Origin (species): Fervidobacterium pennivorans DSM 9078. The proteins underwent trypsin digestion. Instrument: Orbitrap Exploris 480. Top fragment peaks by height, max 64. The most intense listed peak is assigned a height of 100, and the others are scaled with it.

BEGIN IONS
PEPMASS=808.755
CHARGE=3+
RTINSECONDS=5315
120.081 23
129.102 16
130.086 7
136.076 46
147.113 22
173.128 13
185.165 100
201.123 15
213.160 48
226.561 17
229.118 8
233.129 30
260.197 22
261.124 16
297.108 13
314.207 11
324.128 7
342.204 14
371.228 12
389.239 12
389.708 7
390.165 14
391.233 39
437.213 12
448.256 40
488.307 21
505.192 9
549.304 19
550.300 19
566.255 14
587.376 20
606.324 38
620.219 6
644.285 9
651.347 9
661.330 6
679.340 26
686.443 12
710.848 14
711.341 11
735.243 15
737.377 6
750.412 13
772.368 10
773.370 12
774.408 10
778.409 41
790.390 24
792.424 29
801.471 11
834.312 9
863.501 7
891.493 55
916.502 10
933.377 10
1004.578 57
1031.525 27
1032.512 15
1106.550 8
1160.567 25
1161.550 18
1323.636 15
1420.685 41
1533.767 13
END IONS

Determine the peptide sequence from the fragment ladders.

Precursor m/z = 808.755, charge = 3+, neutral mass = 2423.243 Da.

Reading from the C-terminal end, the y series starts at water plus a proton (19.018):
y1 147.113: +128.095 = K
y2 260.197: +113.084 = L/I
y3 389.239: +129.042 = E
y4 488.307: +99.068 = V
y5 587.376: +99.069 = V
y6 686.443: +99.067 = V
y7 801.471: +115.028 = D
y8 916.502: +115.031 = D
y9 1031.525: +115.023 = D
y10 1160.567: +129.042 = E
y11 1323.636: +163.069 = Y
y12 1420.685: +97.049 = P
y13 1533.767: +113.082 = L/I
Delta (MH+ - last y): 890.48 = residues left unassigned

b series, read from the N-terminus, starting from a proton (1.007):
b2 213.160: +212.153 = possibly L/I + V (order not shown)
b3 342.204: +129.044 = E
b(n) 778.409: +436.205 = residues left unassigned
b(n) 891.493: +113.084 = L/I
b(n) 1004.578: +113.085 = L/I

Together the steps give (212.153 Da)E(436.205 Da)LLPYEDDDVVVELK, with each open stretch written as its mass. Each L may be isoleucine.

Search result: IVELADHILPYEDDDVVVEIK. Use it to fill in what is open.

The gap of 212.153 is IV, calculated 212.152.
The gap of 436.205 is LADH, calculated 436.207.
The whole peptide comes to 2423.247 Da, against 2423.243 measured.

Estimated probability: 99%
Peak identities: 129.10 [y1-H2O], 130.09 [y1-NH3], 136.08 [Y immonium], 147.11 [y1], 185.17 [a2], 201.12 [internal-VE-CO], 213.16 [b2], 229.12 [internal-VE], 233.13 [internal-PY-CO], 260.20 [y2], 261.12 [internal-PY], 314.21 [a3], 324.13 [internal-ADH], 342.20 [b3], 371.23 [y3-H2O], 389.24 [y3], 389.71 [b7++], 390.17 [internal-PYE], 437.21 [internal-LADH], 488.31 [y4], 505.19 [internal-PYED], 587.38 [y5], 620.22 [internal-PYEDD], 686.44 [y6], 710.85 [y12++], 735.24 [internal-PYEDDD], 750.41 [a7], 778.41 [b7], 801.47 [y7], 863.50 [a8], 891.49 [b8], 916.50 [y8], 1004.58 [b9], 1031.53 [y9], 1106.55 [y19++], 1160.57 [y10], 1323.64 [y11], 1420.69 [y12], 1533.77 [y13]